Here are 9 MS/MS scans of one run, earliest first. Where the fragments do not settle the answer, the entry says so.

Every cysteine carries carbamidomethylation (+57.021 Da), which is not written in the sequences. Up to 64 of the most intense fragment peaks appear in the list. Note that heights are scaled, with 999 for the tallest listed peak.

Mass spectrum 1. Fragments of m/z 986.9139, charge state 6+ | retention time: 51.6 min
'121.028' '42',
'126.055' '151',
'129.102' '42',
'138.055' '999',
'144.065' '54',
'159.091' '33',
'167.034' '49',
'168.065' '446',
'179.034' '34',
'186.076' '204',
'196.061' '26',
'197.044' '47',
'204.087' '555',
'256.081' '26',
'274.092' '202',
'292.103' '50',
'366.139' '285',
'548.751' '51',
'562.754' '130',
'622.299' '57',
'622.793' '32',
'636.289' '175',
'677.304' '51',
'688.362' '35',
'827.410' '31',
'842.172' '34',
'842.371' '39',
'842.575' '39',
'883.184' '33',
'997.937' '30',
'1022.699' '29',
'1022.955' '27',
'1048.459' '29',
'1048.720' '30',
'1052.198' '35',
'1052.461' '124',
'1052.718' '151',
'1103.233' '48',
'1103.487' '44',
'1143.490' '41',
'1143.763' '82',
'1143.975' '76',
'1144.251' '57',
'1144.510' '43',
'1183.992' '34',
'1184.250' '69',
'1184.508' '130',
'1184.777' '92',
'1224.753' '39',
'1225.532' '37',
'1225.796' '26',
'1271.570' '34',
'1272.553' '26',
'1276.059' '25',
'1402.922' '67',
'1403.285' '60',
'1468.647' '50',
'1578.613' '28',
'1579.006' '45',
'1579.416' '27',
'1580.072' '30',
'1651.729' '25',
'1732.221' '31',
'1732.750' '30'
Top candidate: unidentified

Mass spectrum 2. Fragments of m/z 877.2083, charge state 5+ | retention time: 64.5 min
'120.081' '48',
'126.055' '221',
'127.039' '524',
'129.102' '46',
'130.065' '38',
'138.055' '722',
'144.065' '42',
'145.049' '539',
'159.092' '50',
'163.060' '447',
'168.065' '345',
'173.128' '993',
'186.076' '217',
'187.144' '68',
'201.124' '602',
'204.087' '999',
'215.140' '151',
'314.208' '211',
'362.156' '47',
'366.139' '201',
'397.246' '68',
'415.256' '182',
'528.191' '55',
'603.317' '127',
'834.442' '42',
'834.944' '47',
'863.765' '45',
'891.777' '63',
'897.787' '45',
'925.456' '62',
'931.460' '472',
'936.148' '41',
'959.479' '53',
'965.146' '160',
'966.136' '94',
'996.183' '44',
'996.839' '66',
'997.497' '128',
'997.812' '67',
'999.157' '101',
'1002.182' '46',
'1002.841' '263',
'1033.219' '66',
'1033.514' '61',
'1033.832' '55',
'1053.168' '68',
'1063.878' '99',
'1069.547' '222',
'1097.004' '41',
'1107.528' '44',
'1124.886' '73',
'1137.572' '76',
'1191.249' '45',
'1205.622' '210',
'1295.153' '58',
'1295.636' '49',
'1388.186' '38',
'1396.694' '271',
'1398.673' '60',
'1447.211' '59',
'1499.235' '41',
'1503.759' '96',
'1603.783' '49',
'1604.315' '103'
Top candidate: no peptide assigned

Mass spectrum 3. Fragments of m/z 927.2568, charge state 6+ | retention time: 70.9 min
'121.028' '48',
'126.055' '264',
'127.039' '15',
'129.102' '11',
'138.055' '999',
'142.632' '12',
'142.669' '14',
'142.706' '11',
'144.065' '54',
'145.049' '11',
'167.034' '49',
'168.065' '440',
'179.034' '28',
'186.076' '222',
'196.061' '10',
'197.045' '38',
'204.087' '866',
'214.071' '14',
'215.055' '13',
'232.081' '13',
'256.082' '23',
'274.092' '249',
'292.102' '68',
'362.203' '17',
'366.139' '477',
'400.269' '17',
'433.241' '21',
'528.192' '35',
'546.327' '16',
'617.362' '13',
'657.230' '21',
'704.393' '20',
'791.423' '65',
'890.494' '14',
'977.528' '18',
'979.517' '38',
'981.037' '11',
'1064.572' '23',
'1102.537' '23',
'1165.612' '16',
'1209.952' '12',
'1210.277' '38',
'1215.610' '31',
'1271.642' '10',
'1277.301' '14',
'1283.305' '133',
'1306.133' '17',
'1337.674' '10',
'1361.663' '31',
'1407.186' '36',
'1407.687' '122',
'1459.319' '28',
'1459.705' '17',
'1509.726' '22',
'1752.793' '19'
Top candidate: VIATRHSHESQDLRVIDFN[Glycan:HexNAc4Hex5NeuAc1]CTTSSVSSALANTK
Assignment confidence: good
Chemical formula: C225H369N53O107S
Calculated mass: 5557.4783 Da
From protein: Histidine-rich glycoprotein (HRG, P04196)
Order not fixed by the main ion series: V1-D12, L13-D17, F18-T21, N31-K33
Ion assignments: y1-H2O 129.102, oxonium HexNAc fragment 138.055, oxonium HexNAc fragment 144.065, oxonium HexNAc-2H2O 168.065, oxonium HexNAc-H2O 186.076, oxonium HexNAc 204.087, oxonium NeuAc-H2O 274.092, oxonium NeuAc 292.102, y3 362.203, oxonium HexHexNAc 366.139, y4 433.241, oxonium Hex2HexNAc 528.192, y5 546.327, y6 617.362, oxonium HexHexNAcNeuAc 657.230, y7 704.393, y8 791.423, y9 890.494, y10 977.528, b17^2+ 979.517, y11 1064.572, y12 1165.612, Y0^3+ 1215.610, Y1^3+ 1283.305, b12 1361.663

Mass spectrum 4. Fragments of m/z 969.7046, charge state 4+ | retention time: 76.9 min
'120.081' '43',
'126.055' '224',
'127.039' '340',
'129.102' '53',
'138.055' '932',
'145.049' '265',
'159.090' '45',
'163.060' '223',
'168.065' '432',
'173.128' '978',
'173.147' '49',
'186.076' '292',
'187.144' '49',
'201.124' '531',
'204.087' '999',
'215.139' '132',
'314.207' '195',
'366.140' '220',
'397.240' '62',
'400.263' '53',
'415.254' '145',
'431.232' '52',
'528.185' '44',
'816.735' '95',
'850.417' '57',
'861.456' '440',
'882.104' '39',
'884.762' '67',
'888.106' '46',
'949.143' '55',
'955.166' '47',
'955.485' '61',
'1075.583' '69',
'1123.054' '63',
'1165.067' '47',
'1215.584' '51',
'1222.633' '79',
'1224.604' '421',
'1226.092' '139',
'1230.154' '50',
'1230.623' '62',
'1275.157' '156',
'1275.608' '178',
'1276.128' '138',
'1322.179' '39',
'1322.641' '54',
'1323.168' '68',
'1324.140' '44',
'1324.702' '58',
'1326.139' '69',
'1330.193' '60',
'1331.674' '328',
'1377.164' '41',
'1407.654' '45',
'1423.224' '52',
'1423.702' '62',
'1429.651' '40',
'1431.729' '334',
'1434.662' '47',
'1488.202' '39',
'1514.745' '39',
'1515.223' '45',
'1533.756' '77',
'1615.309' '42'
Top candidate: TVLTPATNHMGN[Glycan:HexNAc2Hex5]VTFTIPANREFK
Assignment confidence: good
Chemical formula: C164H263N35O70S
Calculated mass: 3874.7817 Da
From protein: Complement C3 (C3, P01024)
Order not fixed by the main ion series: T1-V2, P5-F15, T16-I17, P18-K24
Ion assignments: imm(F) 120.081, y1-H2O 129.102, oxonium HexNAc fragment 138.055, oxonium HexNAc-2H2O 168.065, a2 173.128, oxonium HexNAc-H2O 186.076, internal LT-CO 187.144, b2 201.124, oxonium HexNAc 204.087, internal LT 215.139, b3 314.207, oxonium HexHexNAc 366.140, b4-H2O 397.240, b4 415.254, y7^2+ 431.232, oxonium Hex2HexNAc 528.185, y7 861.456, y9 1075.583, y20^2+ 1123.054, y21-NH3^2+ 1165.067, Y0^2+ 1330.193, Y1^2+ 1431.729

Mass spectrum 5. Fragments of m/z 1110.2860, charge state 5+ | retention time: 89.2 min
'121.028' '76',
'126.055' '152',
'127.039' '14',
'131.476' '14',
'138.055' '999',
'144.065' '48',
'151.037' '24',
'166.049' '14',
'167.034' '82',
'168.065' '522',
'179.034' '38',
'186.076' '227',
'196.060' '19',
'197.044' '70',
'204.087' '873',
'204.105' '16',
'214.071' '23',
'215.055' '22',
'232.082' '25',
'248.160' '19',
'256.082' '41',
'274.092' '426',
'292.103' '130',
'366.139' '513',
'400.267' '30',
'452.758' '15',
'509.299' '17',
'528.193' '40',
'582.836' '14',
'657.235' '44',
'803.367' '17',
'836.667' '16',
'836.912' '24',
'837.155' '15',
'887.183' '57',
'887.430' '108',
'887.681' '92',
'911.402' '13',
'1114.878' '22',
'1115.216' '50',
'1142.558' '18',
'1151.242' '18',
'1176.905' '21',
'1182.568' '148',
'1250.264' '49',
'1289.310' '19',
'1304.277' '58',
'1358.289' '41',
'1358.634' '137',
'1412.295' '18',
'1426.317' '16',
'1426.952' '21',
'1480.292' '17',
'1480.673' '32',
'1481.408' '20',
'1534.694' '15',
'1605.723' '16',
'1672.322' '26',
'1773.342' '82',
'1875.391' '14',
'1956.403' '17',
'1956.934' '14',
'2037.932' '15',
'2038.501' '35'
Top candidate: ILRQQQHLFGSNVTDCSGNFCLFRSETK and an N-glycan of composition HexNAc4Hex5NeuAc2 (+2204.772 Da), position not fixed by the fragments
Assignment confidence: good
Ion assignments: oxonium HexNAc fragment 138.055, oxonium HexNAc fragment 144.065, oxonium HexNAc-2H2O 168.065, oxonium HexNAc-H2O 186.076, oxonium HexNAc 204.087, y2 248.160, oxonium NeuAc-H2O 274.092, oxonium NeuAc 292.103, oxonium HexHexNAc 366.139, b7^2+ 452.758, b8^2+ 509.299, oxonium Hex2HexNAc 528.193, b9^2+ 582.836, oxonium HexHexNAcNeuAc 657.235, y13^2+ 803.367, Y1^4+ 887.183, Y1^4+ 13C 887.430, Y1^4+ 13C2 887.681, y15^2+ 911.402, Y0^3+ 1114.878, Y0^3+ 13C 1115.216, Y1^3+ 1182.568, Y2^3+ 1250.264, Y3^3+ 1304.277, Y4^3+ 1358.289, y11 1358.634, Y5^3+ 1412.295, y25^2+ 1480.673, y13 1605.723, Y1^2+ 1773.342

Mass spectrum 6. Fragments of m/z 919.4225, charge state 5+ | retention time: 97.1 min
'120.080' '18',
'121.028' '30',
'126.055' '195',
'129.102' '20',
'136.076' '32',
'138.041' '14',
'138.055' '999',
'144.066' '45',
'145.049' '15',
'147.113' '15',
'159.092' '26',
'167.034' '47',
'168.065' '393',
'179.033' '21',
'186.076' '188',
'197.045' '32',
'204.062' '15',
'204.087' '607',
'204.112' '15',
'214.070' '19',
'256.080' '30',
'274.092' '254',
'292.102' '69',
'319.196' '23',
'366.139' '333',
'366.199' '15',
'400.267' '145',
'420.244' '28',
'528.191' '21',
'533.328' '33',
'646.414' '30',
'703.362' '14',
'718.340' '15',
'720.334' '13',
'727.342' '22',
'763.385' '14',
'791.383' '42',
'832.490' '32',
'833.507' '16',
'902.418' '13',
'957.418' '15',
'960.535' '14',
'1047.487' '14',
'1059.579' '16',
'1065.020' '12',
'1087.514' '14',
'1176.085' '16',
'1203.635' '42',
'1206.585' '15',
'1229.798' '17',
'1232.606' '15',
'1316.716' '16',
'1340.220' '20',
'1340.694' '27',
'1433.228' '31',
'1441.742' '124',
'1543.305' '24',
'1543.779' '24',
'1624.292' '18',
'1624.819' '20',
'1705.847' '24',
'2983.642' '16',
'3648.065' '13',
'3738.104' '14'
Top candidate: M[Oxidation]VSHHNLTTGATLINEQWLLTTAK, glycosylated (about 1898 Da of glycan, composition uncertain)
Assignment confidence: good
Ion assignments: y1-H2O 129.102, oxonium HexNAc fragment 138.055, oxonium HexNAc fragment 144.066, y1 147.113, imm(W) 159.092, oxonium HexNAc-2H2O 168.065, oxonium HexNAc-H2O 186.076, oxonium HexNAc 204.087, oxonium NeuAc-H2O 274.092, oxonium NeuAc 292.102, y3 319.196, oxonium HexHexNAc 366.139, y4 420.244, oxonium Hex2HexNAc 528.191, y5 533.328, y6 646.414, Y5^5+ 718.340, y7 832.490, y10 1203.635, y11 1316.716, Y2+Fuc^2+ 1624.292

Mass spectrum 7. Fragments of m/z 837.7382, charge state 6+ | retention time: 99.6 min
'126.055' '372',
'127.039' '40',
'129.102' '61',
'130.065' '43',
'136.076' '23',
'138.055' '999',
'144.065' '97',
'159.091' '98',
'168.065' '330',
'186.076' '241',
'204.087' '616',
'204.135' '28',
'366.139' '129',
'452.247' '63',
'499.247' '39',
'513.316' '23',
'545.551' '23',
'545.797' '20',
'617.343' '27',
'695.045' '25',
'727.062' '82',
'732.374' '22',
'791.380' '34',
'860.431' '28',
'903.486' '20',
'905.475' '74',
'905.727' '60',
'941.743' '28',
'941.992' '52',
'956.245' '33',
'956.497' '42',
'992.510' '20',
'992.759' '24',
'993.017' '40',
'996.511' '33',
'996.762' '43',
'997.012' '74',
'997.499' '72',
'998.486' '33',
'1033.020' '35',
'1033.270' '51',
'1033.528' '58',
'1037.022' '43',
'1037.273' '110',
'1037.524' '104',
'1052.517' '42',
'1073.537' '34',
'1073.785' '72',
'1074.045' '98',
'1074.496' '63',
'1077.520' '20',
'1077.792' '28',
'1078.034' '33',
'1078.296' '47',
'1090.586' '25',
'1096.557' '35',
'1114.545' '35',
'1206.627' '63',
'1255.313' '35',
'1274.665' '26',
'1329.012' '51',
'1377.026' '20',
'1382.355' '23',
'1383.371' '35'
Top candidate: TKPREEQFN[Glycan:HexNAc4Hex4Fuc1]STFRVVSVLTVVHQDWLNGK
Assignment confidence: good
Chemical formula: C215H342N48O89
Calculated mass: 5020.3711 Da
From protein: Immunoglobulin heavy constant gamma 2 (IGHG2, P01859)
Order not fixed by the main ion series: T1-V20, W25-N27, G28-K29
Ion assignments: y1-H2O 129.102, oxonium HexNAc fragment 138.055, oxonium HexNAc fragment 144.065, imm(W) 159.091, oxonium HexNAc-2H2O 168.065, oxonium HexNAc-H2O 186.076, oxonium HexNAc 204.087, y2 204.135, oxonium HexHexNAc 366.139, y8^2+ 499.247, y5 617.343, y6 732.374, y7 860.431, Y1+Fuc^4+ 941.743, Y1+Fuc^4+ 13C 941.992, Y2+Fuc^4+ 992.510, Y2+Fuc^4+ 13C 992.759, Y2+Fuc^4+ 13C2 993.017, Y3^4+ 996.511, Y3^4+ 13C 996.762, Y3^4+ 13C2 997.012, y8 997.499, Y4^4+ 1037.022, Y4^4+ 13C 1037.273, Y4^4+ 13C2 1037.524, y9 1096.557, Y1^3+ 1206.627, Y1+Fuc^3+ 1255.313, Y4^3+ 1382.355

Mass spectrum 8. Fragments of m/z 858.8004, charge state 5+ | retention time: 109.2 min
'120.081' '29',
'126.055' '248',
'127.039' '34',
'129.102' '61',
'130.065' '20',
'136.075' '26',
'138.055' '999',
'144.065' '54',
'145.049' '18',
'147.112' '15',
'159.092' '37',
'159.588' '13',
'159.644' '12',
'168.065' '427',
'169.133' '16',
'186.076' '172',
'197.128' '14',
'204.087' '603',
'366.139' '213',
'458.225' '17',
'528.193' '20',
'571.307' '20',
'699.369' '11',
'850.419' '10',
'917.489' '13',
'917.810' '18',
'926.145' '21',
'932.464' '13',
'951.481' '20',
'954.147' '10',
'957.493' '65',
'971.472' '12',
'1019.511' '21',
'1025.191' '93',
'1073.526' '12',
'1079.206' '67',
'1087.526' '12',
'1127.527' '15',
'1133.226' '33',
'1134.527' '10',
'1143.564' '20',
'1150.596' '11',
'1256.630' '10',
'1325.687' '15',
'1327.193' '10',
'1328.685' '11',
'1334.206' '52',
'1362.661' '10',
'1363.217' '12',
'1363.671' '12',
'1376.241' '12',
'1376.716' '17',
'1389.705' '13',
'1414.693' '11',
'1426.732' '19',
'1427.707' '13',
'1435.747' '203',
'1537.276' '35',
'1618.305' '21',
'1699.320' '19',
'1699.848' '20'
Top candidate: VDKDLQSLEDILHQVEN[Glycan:HexNAc4Hex5]KTSEVK
Assignment confidence: good
Chemical formula: C176H293N35O87
Calculated mass: 4288.9579 Da
From protein: Fibrinogen gamma chain (FGG, P02679)
Order not fixed by the main ion series: V1-D4, S7-D10, L12-V22
Ion assignments: y1-H2O 129.102, oxonium HexNAc fragment 138.055, oxonium HexNAc fragment 144.065, y1 147.112, oxonium HexNAc-2H2O 168.065, oxonium HexNAc-H2O 186.076, oxonium HexNAc 204.087, oxonium HexHexNAc 366.139, b4 458.225, oxonium Hex2HexNAc 528.193, b5 571.307, b6 699.369, Y1^3+ 957.493, Y2^3+ 1025.191, Y3^3+ 1079.206, Y4^3+ 1133.226, b10 1143.564, b11 1256.630, Y0^2+ 1334.206, Y1^2+ 1435.747, Y2^2+ 1537.276, Y3^2+ 1618.305, Y4^2+ 1699.320

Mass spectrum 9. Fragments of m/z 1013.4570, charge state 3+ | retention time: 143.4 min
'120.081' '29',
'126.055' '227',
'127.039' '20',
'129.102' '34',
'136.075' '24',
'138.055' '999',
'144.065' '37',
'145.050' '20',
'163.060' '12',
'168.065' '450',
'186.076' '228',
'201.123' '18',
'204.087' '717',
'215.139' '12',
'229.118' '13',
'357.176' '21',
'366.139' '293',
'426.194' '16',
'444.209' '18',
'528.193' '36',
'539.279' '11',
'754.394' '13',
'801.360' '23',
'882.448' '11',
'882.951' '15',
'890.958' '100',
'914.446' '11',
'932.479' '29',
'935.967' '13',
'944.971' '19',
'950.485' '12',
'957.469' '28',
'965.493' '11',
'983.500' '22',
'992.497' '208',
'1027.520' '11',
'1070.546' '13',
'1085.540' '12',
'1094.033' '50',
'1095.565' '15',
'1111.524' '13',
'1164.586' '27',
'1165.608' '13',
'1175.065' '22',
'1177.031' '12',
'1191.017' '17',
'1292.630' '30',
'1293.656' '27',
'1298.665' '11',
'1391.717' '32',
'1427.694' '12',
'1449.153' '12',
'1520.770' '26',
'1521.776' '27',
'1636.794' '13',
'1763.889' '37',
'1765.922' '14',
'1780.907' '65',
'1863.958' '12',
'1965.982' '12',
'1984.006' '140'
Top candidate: DLQSLEDILHQVEN[Glycan:HexNAc3Hex4]K
Assignment confidence: good
Chemical formula: C124H204N24O63
Calculated mass: 3037.3497 Da
From protein: Fibrinogen gamma chain (FGG, P02679)
Order not fixed by the main ion series: D1-L2, L5-E6, N14-K15
Ion assignments: y1-H2O 129.102, oxonium HexNAc fragment 138.055, oxonium HexNAc fragment 144.065, oxonium HexNAc-2H2O 168.065, oxonium HexNAc-H2O 186.076, a2 201.123, oxonium HexNAc 204.087, b2 229.118, b3 357.176, oxonium HexHexNAc 366.139, b4-H2O 426.194, b4 444.209, oxonium Hex2HexNAc 528.193, b5-H2O 539.279, y6 754.394, b7 801.360, Y0^2+ 890.958, b8 914.446, Y1^2+ 992.497, b9 1027.520, Y2^2+ 1094.033, y9 1095.565, b10 1164.586, Y3^2+ 1175.065, b11 1292.630, b12 1391.717, b13 1520.770, b13 13C 1521.776, Y0 1780.907, Y1 1984.006

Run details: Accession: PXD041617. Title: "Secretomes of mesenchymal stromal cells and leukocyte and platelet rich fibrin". Source species: Homo sapiens. Sample conditions: material: L-PRF conditioned medium; extract: conditioned medium, 3 kDa ultrafiltration. Digestion: trypsin. Precursors were fragmented using HCD; instrument: LTQ Orbitrap Elite.